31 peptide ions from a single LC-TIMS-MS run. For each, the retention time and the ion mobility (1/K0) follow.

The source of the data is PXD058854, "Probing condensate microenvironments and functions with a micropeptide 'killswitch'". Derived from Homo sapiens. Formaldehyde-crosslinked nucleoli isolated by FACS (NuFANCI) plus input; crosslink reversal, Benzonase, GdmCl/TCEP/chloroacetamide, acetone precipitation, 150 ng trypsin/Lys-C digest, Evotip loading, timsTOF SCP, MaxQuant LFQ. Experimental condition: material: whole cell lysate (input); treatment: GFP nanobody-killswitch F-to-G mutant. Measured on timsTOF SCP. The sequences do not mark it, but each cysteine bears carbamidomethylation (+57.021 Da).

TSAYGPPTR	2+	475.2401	14.1	0.811
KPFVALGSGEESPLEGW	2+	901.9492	48.8	1.103
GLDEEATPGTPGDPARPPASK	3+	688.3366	21.1	0.899
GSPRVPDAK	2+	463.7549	11.7	0.808
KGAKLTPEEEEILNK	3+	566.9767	23.5	0.831
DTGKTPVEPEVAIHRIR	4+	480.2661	24.9	0.754
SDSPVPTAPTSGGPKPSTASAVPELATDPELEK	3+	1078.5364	38.1	1.174
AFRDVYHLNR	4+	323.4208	21.4	0.673
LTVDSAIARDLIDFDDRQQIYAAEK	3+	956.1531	49.1	1.095
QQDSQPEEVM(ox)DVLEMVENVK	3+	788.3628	56.8	1.033
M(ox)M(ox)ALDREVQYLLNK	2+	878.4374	40.0	1.139
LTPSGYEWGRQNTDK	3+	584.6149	22.9	0.810
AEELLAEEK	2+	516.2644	21.2	0.861
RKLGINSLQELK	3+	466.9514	26.5	0.816
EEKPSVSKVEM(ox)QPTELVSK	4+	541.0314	23.7	0.850
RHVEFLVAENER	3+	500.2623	22.9	0.795
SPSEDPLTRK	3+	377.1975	14.3	0.701
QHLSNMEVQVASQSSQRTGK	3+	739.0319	19.4	0.985
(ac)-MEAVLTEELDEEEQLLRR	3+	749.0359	62.2	0.980
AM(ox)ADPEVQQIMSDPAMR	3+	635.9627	37.1	0.904
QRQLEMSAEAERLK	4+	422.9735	21.3	0.755
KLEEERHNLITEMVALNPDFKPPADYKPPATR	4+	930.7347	42.8	1.103
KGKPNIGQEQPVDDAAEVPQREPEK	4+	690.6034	19.6	0.971
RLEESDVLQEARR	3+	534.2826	22.1	0.836
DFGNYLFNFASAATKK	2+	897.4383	52.5	1.187
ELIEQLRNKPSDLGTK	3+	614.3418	27.1	0.864
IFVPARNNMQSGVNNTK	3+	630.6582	23.4	0.846
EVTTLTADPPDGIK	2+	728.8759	30.0	1.013
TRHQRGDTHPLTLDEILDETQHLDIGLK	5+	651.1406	49.7	0.958
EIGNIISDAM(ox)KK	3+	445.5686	35.0	0.785
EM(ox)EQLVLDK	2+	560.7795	23.4	0.904